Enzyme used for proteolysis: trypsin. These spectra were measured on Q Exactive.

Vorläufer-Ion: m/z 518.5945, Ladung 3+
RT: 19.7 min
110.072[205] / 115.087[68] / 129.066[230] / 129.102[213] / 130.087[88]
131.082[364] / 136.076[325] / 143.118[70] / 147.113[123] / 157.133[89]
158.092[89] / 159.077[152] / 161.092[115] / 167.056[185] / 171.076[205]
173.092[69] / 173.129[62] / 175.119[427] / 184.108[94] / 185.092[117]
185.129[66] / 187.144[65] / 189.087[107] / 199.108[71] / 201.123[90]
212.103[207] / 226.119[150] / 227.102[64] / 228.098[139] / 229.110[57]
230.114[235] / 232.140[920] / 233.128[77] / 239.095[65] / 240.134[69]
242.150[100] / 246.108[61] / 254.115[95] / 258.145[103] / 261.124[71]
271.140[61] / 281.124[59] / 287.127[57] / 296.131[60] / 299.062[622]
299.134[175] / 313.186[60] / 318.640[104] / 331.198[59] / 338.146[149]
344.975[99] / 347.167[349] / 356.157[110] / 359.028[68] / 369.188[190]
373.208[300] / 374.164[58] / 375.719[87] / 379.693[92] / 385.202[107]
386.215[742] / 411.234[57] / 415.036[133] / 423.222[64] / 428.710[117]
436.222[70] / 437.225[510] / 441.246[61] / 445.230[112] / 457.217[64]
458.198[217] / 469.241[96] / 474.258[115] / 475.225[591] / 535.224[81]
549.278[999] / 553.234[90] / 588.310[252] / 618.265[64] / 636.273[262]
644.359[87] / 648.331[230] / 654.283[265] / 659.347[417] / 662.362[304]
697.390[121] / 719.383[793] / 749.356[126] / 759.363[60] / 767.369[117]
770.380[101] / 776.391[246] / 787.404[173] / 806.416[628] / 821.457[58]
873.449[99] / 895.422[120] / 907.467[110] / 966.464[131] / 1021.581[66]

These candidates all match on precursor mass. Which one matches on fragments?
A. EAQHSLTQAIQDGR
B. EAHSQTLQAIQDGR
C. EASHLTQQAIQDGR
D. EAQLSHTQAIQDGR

EAHSQTLQAIQDGR, labeled B.

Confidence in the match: 99%
Fragment matches: 110.07 (imm. H) | 158.09 (y1-NH3) | 173.09 (a2) | 175.12 (y1) | 229.11 (y4-H2O++) | 232.14 (y2) | 313.19 (LQA internal) | 318.64 (b6-H2O++) | 338.15 (b3) | 347.17 (y3) | 385.20 (y7-H2O++) | 441.25 (QAIQ internal) | 457.22 (y4-H2O) | 458.20 (y4-NH3) | 475.23 (y4) | 535.22 (b5-H2O) | 553.23 (b5) | 588.31 (y5) | 636.27 (b6-H2O) | 654.28 (b6) | 659.35 (y6) | 749.36 (b7-H2O) | 767.37 (b7) | 770.38 (y7-NH3) | 787.40 (y7) | 895.42 (b8) | 966.46 (b9)
Probably co-isolated: GATSGIYPNR, 2+, precursor 518.27. Ions: 129.07 (b2) | 230.11 (b3) | 374.16 (b5) | 386.22 (y3) | 549.28 (y4) | 662.36 (y5) | 719.38 (y6) | 806.42 (y7) | 907.47 (y8)